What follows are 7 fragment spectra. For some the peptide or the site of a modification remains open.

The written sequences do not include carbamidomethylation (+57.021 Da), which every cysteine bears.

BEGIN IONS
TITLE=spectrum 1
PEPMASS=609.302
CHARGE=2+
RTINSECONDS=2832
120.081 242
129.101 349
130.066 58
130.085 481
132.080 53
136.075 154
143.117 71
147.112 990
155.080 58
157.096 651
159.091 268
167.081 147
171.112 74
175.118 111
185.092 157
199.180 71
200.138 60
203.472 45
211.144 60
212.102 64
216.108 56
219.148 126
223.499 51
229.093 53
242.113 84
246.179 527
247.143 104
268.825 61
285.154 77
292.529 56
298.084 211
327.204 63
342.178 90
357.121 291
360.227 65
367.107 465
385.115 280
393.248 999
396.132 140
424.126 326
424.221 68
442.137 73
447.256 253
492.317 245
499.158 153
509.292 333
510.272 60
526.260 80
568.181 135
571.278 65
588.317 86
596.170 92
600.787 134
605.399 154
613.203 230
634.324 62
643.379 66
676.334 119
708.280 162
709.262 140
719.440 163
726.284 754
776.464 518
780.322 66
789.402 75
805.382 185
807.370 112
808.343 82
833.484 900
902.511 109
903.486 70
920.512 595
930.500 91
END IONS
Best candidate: no peptide assigned

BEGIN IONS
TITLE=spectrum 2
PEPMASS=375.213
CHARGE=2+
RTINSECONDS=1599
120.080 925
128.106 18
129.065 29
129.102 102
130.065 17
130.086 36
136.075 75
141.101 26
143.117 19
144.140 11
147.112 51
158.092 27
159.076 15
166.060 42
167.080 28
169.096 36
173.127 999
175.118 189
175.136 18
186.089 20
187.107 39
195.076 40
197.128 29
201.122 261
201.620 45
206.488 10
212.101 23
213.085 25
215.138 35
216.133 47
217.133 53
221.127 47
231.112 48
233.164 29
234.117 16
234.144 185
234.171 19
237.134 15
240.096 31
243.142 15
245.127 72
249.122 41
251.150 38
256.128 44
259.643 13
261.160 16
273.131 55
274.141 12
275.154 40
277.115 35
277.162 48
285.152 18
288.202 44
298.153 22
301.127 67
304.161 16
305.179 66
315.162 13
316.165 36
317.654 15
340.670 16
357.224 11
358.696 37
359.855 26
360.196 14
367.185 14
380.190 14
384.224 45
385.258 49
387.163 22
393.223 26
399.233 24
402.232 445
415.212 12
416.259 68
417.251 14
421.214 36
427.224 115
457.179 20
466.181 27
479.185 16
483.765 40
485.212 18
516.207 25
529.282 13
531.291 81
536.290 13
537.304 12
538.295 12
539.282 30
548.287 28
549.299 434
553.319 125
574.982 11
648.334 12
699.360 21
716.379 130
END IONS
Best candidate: SLFPASK
Confidence: 0.75
Identified fragments:
* 120.08 = immonium F
* 129.10 = y1-H2O
* 130.09 = y1-NH3
* 141.10 = internal PA-CO
* 147.11 = y1
* 159.08 = internal AS
* 169.10 = internal PA
* 173.13 = a2
* 201.12 = b2
* 201.62 = y4 2+
* 216.13 = y2-H2O
* 217.13 = internal FP-CO
* 233.16 = internal LF-CO
* 234.14 = y2
* 245.13 = internal FP
* 256.13 = internal PAS
* 261.16 = internal LF
* 275.15 = y5 2+
* 305.18 = y3
* 316.17 = internal FPA
* 384.22 = y4-H2O
* 402.23 = y4
* 531.29 = y5-H2O
* 549.30 = y5

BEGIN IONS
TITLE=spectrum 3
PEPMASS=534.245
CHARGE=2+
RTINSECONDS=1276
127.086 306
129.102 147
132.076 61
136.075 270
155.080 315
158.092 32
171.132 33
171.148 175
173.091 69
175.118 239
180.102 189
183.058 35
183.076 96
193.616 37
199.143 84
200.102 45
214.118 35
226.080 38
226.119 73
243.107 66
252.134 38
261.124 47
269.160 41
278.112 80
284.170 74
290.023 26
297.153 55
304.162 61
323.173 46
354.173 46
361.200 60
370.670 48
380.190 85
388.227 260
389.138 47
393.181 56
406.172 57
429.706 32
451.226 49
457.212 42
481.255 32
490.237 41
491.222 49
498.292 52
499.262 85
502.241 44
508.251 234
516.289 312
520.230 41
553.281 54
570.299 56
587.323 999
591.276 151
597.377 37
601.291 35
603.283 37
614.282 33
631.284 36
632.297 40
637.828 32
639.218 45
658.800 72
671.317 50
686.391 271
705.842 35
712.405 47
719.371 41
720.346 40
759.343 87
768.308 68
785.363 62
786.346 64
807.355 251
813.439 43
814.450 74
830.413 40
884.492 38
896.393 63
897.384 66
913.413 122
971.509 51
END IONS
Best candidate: LM[Oxidation]SETEWR
Confidence: 0.50
Identified fragments:
* 158.09 = y1-NH3
* 175.12 = y1
* 261.12 = b2
* 361.20 = y2
* 490.24 = y3
* 502.24 = prec-CH4SO 2+
* 591.28 = y4
* 807.36 = y6

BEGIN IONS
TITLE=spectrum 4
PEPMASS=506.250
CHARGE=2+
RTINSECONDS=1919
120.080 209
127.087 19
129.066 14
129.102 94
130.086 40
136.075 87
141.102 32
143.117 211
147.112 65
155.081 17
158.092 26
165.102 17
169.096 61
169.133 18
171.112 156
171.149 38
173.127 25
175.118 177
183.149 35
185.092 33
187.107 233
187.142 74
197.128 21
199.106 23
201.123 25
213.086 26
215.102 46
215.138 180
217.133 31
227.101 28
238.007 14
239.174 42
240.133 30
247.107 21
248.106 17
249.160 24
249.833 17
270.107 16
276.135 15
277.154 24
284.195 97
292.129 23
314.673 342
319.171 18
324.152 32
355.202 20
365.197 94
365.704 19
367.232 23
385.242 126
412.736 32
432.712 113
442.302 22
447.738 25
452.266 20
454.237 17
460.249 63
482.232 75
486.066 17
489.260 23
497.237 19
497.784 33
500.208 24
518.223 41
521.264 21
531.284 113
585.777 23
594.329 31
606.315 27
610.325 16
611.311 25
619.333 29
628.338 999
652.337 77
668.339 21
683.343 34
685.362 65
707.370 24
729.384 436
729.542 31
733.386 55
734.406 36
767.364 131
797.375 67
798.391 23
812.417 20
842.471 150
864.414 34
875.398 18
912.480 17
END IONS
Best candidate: FPDGIYGSR
Confidence: 0.85
Modified residues: none
Intensity explained: 16%
Identified fragments:
* 120.08 = immonium F
* 136.08 = immonium Y
* 158.09 = y1-NH3
* 175.12 = y1
* 217.13 = a2
* 319.17 = y3
* 432.71 = y8 2+
* 482.23 = y4
* 497.24 = prec-H2O 2+
* 652.34 = y6
* 767.36 = y7
* 864.41 = y8

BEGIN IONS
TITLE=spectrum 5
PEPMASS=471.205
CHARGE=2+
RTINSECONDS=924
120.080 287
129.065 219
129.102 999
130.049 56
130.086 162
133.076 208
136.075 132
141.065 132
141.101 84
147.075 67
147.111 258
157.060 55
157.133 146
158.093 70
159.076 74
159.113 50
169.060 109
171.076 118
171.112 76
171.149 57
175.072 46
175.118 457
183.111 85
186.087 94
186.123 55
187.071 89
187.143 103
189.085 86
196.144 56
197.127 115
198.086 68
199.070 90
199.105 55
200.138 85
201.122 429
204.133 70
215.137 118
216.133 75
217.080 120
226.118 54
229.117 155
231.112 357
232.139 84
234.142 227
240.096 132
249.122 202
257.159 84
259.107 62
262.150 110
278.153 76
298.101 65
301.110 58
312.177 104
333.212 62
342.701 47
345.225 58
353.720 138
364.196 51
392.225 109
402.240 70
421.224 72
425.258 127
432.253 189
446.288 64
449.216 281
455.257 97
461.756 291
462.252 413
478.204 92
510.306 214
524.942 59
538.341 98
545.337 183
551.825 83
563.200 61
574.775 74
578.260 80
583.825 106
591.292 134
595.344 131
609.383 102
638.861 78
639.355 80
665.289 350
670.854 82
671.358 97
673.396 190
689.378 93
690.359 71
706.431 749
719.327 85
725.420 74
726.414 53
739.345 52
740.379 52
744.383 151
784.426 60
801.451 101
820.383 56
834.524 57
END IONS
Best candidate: EFSEGNMK
Confidence: 0.85
Modified residues: none
Intensity explained: 21%
Identified fragments:
* 120.08 = immonium F
* 129.10 = y1-H2O
* 130.09 = y1-NH3
* 147.11 = y1
* 249.12 = a2
* 259.11 = b2-H2O
* 278.15 = y2
* 449.22 = y4
* 578.26 = y5
* 665.29 = y6

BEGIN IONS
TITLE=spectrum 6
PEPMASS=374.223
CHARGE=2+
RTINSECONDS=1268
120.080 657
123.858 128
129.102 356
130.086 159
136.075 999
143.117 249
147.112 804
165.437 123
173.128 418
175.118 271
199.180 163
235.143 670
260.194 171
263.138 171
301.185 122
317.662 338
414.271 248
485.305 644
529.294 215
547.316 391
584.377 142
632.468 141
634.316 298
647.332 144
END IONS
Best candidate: YVAPGIK
Confidence: 0.95
Modified residues: none
Intensity explained: 54%
Identified fragments:
* 129.10 = y1-H2O
* 130.09 = y1-NH3
* 136.08 = immonium Y
* 147.11 = y1
* 235.14 = a2
* 260.19 = y2
* 263.14 = b2
* 414.27 = y4
* 485.31 = y5
* 584.38 = y6

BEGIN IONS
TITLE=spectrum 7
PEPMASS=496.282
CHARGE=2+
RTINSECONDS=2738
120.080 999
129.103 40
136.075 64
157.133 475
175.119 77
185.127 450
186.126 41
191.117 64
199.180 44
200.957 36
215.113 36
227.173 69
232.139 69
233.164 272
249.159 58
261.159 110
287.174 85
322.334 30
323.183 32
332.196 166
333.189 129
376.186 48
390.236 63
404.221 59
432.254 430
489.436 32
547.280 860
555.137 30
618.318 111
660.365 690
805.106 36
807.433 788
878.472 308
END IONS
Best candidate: IAPITYTGR
Confidence: 0.80
Identified fragments:
* 136.08 = immonium Y
* 157.13 = a2
* 175.12 = y1
* 185.13 = b2
* 215.11 = y2-NH3
* 232.14 = y2
* 333.19 = y3
* 404.22 = y7 2+
* 807.43 = y7
* 878.47 = y8

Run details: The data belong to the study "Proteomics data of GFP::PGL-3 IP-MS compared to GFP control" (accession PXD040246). Species of origin: Caenorhabditis elegans. Sample details: material: embryos; treatment: heat stress (26 °C); extract: GFP-Trap immunoprecipitation. For digestion, trypsin was used. The instrument was Orbitrap Exploris 480, and the fragmentation method was HCD.